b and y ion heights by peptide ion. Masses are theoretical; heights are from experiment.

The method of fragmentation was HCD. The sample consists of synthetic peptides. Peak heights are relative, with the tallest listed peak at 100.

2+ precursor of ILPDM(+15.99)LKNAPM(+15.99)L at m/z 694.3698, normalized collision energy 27
132.102 1 y1
227.175 6 b2
279.137 1 y2
324.228 1 b3
376.190 14 y3
439.255 1 b4
447.227 2 y4
532.759 1 y9++
555.305 1 b10++
561.270 1 y5
581.286 100 y10++
586.291 1 b5
628.823 1 b11++
637.828 6 y11++
689.365 3 y6
699.375 1 b6
802.449 2 y7
827.470 1 b7
941.512 1 b8
949.485 2 y8
1012.550 3 b9
1064.511 2 y9
1161.564 10 y10
1274.648 1 y11

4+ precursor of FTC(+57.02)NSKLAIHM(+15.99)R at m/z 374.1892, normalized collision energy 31
175.119 96 y1
230.110 34 y3++
249.123 12 b2
286.652 18 y4++
322.154 34 y2
362.534 4 y9+++
378.713 20 y6++
415.878 23 y10+++
442.760 24 y7++
449.560 13 y11+++
459.213 100 y3
486.276 30 y8++
518.268 4 b9++
543.298 40 y9++
572.297 44 y4
623.313 24 y10++
643.334 74 y5
756.419 45 y6
884.513 4 y7

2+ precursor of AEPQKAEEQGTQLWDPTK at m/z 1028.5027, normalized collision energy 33
147.113 11 y1
201.087 7 b2
248.160 15 y2
298.140 2 b3
345.213 100 y3
460.240 27 y4
554.293 9 b5
625.330 9 b6
646.320 22 y5
705.847 3 b13++
754.373 6 b7
759.404 11 y6
815.907 13 y14++
879.936 3 y15++
883.416 3 b8
887.462 6 y7
928.463 42 y16++
988.510 4 y8
1011.474 2 b9
1045.531 17 y9
1173.590 9 y10
1302.632 11 y11
1431.675 15 y12
1502.712 28 y13
1630.807 10 y14
1711.792 5 b15

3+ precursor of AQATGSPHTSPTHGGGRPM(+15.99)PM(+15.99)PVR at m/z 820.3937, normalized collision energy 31
175.119 23 y1
200.103 100 b2
271.140 38 b3
372.188 12 b4
516.241 13 b6
593.795 6 y11++
712.848 4 y13++
750.353 13 b8
761.374 24 y14++
800.882 8 b17++
804.890 25 y15++
851.401 10 b9
855.414 27 y16++
923.944 13 y17++
938.433 7 b10
972.470 57 y18++
1015.986 6 y19++
1044.497 27 y20++
1095.021 14 y21++
1130.539 27 y22++
1273.592 4 b13
1387.635 5 b15

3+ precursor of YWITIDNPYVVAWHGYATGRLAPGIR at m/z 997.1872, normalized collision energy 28
175.119 5 y1
350.150 100 b2
442.277 4 y4
463.234 17 b3
513.314 2 y5
564.282 15 b4
616.349 4 y12++
677.366 4 b5
684.878 7 y13++
777.918 9 y14++
792.393 5 b6
813.437 18 y15++
862.971 20 y16++
912.505 12 y17++
994.037 11 y18++
1042.563 82 y19++
1099.584 49 y20++
1157.098 78 y21++
1213.640 33 y22++
1264.164 83 y23++
1320.706 45 y24++

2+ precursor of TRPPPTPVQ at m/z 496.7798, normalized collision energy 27
147.076 87 y1
226.634 1 b4++
246.145 3 y2
258.156 49 b2
275.161 1 b5++
325.685 4 b6++
343.198 53 y3
355.209 1 b3
374.211 19 b7++
423.745 9 b8++
444.245 2 y4
452.262 1 b4
541.298 5 y5
549.314 2 b5
638.351 7 y6
650.362 100 b6
735.404 73 y7
846.483 96 b8

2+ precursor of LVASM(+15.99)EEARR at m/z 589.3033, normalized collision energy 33
175.119 68 y1
213.160 100 b2
284.197 20 b3
330.675 7 y5++
402.257 31 y3
404.193 8 y6++
447.709 14 y7++
483.227 35 y8++
531.300 29 y4
532.761 15 y9++
660.342 9 y5
894.410 11 y7
965.447 22 y8
1003.488 16 b9

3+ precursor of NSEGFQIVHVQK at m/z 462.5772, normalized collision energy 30
147.113 45 y1
202.082 39 b2
256.153 14 y4++
275.171 30 y2
305.687 13 y5++
331.125 8 b3
362.229 15 y6++
374.240 43 y3
388.146 1 b4
426.259 26 y7++
499.793 26 y8++
511.299 100 y4
528.303 73 y9++
535.215 2 b5
592.825 17 y10++
610.367 99 y5
636.341 15 y11++
723.451 75 y6
851.510 33 y7
998.578 5 y8
1055.600 9 y9

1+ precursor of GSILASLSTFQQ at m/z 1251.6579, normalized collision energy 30
147.076 14 y1
258.145 68 b3
275.135 100 y2
371.229 65 b4
442.266 63 b5
523.251 18 y4
529.298 77 b6
610.283 32 y5
642.382 60 b7
723.367 22 y6
729.414 27 b8
810.399 24 y7
830.462 11 b9

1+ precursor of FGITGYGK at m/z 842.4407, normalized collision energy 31
204.134 20 y2
367.198 53 y3
419.229 10 b4
424.219 94 y4
476.250 13 b5
525.267 100 y5
638.351 20 y6
639.314 50 b6
695.372 21 y7
696.335 20 b7

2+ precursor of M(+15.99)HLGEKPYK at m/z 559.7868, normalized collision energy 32
147.113 48 y1
285.102 86 b2
310.176 16 y2
398.186 50 b3
405.202 9 b7++
407.229 85 y3
486.269 30 y8++
535.324 21 y4
584.250 15 b5
712.345 11 b6
721.388 81 y6
834.472 100 y7
971.531 8 y8
972.461 8 b8